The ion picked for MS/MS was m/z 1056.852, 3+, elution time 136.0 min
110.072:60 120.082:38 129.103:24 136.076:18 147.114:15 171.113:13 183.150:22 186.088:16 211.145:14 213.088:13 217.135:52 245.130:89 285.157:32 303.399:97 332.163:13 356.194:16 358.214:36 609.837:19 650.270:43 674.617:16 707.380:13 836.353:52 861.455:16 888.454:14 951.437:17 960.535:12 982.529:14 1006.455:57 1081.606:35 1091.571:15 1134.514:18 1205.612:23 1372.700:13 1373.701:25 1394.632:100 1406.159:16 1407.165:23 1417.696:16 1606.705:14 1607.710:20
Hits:
1. FPLPGVNSGLVHVMNPDPYQGIWGGSNC[+57.0215]R	0.90
Molecular formula: C141H210N40O40S2
Calculated monoisotopic mass: 3167.5069 Da
Matched intensity: 66%
Backbone bonds with an ion: 11 of 28
Order not fixed by the main ion series: F1-P2, P4-V11, V13-N15, P16-D17, P18-Y19, G21-I22, G24-N27, C28-R29
Identified fragments: 650.270: y6; 836.353: y7 +W; 1006.455: y9 +GI; 1134.514: y10 +Q; 1394.632: y12 +PY; 1606.705: y14 +PD; 1406.159: y26 2+; 245.130: b2 +FP; 358.214: b3 +L; 1081.606: b11; 609.837: b12 2+ +H; 1417.696: b27 2+; 217.135: a2; 171.113: internal GL; 183.150: internal PL-CO; 186.088: internal QG; 211.145: internal PL; 213.088: internal PD; 110.072: imm H; 120.082: imm F; 136.076: imm Y; 1607.710: y14 M+1

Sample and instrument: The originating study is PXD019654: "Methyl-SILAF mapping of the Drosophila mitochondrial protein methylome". The sample originates from Drosophila melanogaster. The protein sample was treated with trypsin for digestion. Spectra were acquired by HCD fragmentation.